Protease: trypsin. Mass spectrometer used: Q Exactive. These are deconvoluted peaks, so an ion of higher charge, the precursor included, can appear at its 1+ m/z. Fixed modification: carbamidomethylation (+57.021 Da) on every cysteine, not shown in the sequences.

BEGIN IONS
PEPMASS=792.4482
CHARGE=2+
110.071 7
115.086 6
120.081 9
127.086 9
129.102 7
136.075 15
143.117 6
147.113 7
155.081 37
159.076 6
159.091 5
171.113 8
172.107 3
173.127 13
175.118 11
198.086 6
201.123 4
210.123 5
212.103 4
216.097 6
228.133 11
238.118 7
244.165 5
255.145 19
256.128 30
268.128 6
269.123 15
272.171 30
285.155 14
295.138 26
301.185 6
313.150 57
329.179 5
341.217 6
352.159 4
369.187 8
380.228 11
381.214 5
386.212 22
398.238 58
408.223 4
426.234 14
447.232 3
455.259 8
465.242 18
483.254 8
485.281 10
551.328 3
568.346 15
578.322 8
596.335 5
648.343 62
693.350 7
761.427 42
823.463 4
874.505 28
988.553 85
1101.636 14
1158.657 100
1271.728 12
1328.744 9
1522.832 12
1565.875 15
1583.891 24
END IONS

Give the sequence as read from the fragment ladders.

The precursor is at m/z 792.4482, its charge is 2+, and its neutral mass is 1582.882 Da.

Series: y; read from: C-terminus; start: water plus a proton (19.018):
y1 175.118: +156.100 = R
y2 272.171: +97.053 = P
y3 386.212: +114.041 = N
y4 485.281: +99.069 = V
y5 648.343: +163.062 = Y
y6 761.427: +113.084 = L/I
y7 874.505: +113.078 = L/I
y8 988.553: +114.048 = N
y9 1101.636: +113.083 = L/I
y10 1158.657: +57.021 = G
Last y ion to MH+: 425.23 = unidentified residues

The b-ion series, read from the N-terminus, with a start of 1.007 (one proton):
b2 155.081: +154.074 = maybe G + P; order not shown
b3 256.128: +101.047 = T
b4 313.150: +57.022 = G
b5 426.234: +113.084 = L/I
b6 483.254: +57.020 = G
b7 596.335: +113.081 = L/I
b9 823.463: +227.128 = maybe A + R, or L/I + N, or Q + V; order not shown

From these steps alone: [154.074]TGLGLNLLYVNPR. Each L may be isoleucine.

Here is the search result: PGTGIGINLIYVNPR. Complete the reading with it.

PG weighs 154.074, for the gap of 154.074.
The whole peptide comes to 1582.883 Da, against 1582.882 measured.

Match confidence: 99%
Peak annotations: 127.086 is a2, 136.075 is Imm-Y, 143.117 is GI-CO internal, 155.081 is b2, 159.076 is GT internal, 171.113 is GI internal, 175.118 is y1, 198.086 is GTG-H2O internal, 212.103 is NP internal, 216.097 is GTG internal, 228.133 is a3, 238.118 is b3-H2O, 255.145 is y2-NH3, 256.128 is b3, 272.171 is y2, 285.155 is a4, 295.138 is b4-H2O, 313.150 is b4, 329.179 is GTGI internal, 341.217 is INL internal, 369.187 is y3-NH3, 386.212 is y3, 398.238 is a5, 408.223 is b5-H2O, 426.234 is b5, 455.259 is a6, 465.242 is b6-H2O, 483.254 is b6, 485.281 is y4, 568.346 is a7, 578.322 is b7-H2O, 596.335 is b7, 648.343 is y5, 693.350 is b8-NH3, 761.427 is y6, 823.463 is b9, 874.505 is y7, 988.553 is y8, 1101.636 is y9, 1158.657 is y10, 1583.891 is p